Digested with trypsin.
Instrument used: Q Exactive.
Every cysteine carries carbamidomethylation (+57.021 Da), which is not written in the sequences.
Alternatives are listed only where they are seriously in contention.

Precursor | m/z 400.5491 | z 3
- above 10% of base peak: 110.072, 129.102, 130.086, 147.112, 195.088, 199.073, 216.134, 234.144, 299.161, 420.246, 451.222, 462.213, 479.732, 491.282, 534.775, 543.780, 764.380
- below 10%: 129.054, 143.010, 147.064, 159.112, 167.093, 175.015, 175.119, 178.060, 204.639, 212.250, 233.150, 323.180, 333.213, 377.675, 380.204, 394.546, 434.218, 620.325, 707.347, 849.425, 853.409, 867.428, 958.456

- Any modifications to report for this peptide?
  No.

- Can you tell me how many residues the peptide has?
  Length: 12 residues.

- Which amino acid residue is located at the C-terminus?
  It is lysine (K).

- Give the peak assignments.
  y1: 147.112
y2: 234.144
y3: 333.213
y4: 420.246
y5: 491.282
y6: 620.325
y8: 764.380
y9 2+: 451.222
y10: 958.456
y10 2+: 479.732
y11 2+: 543.780
b9: 867.428
b9 2+: 434.218
y1-H2O: 129.102
y1-NH3: 130.086
y2-H2O: 216.134
y11-H2O 2+: 534.775
b9-H2O: 849.425
precursor-H2O 3+: 394.546
int GH-CO: 167.093
int GH: 195.088
int KGH: 323.180
int KGHG: 380.204
immonium H: 110.072

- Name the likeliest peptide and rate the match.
  LKGHGSEASVSK
ID confidence: 0.99
Could also be: -